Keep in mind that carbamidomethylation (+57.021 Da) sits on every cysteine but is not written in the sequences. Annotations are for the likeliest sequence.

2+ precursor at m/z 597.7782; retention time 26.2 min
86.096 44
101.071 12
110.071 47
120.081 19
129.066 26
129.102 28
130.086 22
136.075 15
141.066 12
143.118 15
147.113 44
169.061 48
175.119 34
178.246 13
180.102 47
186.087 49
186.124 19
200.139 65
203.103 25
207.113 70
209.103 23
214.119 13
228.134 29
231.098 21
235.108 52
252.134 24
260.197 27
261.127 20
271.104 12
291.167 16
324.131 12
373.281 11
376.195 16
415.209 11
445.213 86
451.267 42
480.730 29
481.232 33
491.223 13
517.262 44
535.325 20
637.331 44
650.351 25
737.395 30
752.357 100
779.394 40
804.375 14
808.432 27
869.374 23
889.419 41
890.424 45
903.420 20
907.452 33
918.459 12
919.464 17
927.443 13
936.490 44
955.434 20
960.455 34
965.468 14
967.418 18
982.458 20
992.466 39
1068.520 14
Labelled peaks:
86.096 → imm. L/I
110.071 → imm. H
120.081 → imm. F
136.075 → imm. Y
175.119 → y1
207.113 → a2
235.108 → b2
324.131 → int(AHD)
445.213 → y7++
451.267 → y3
480.730 → y8++
481.232 → y8++ iso1
637.331 → y5
752.357 → y6
889.419 → y7
890.424 → y7 iso1
960.455 → y8
Best hit: SFAHDADLYR
Confidence: 99%
Calculated monoisotopic mass: 1193.5465 Da; Error: -3.9 ppm; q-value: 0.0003; Order taken from the database: S1-F2, A6-D7, L8-Y9

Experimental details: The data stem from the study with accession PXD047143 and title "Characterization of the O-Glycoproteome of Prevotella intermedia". Taxon: Prevotella intermedia ATCC 25611 = DSM 20706. Sample details: strain: ATCC 25611. Digested with trypsin. Acquisition: HCD on Orbitrap Fusion Lumos.